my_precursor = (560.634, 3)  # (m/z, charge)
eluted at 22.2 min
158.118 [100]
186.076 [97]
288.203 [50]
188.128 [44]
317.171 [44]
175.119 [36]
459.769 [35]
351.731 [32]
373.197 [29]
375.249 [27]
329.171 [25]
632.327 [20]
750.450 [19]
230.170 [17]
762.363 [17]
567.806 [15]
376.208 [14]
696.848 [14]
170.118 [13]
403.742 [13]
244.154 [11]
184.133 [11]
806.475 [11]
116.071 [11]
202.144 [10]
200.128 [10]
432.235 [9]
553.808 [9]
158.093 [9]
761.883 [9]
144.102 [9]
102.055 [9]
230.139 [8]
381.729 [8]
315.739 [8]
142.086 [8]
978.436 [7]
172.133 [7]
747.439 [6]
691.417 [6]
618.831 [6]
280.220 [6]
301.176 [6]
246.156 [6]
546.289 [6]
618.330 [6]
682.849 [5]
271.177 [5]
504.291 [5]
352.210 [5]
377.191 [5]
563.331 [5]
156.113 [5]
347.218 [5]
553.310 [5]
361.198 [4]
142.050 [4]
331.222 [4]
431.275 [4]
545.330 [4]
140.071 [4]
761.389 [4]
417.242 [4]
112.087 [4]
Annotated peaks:
175.12,y1
288.20,y2
417.24,y3
546.29,y4
762.36,y6
978.44,y8
351.73,b2^2+
459.77,b4^2+
567.81,b6^2+
632.33,b7^2+
696.85,b8^2+
158.09,y1-17
271.18,y2-17
102.06,immonium E
112.09,immonium R-17
230.17,whole tag
Top candidate: (tmt)-K(tmt)DTDSEEEIR
Estimated confidence: 0.99
Alternatives: none in contention
Mods: a TMT 6/10/11-plex tag on the N-terminus and a TMT 6/10/11-plex tag on K1
Formula: C64[13C]8H120N16[15N]2O27
Theoretical neutral mass: 1678.8779 Da
Bond coverage: 6 of 9
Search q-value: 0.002
Peptide ends: one end was not made by the enzyme
Order not fixed by the main ion series: K1-D2, T3-D4, S5-E6

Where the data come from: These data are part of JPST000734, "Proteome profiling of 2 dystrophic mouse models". Taxonomy: Mus musculus. Protease for the digest: trypsin. Peptides were fragmented with HCD and the spectra were recorded on Q Exactive.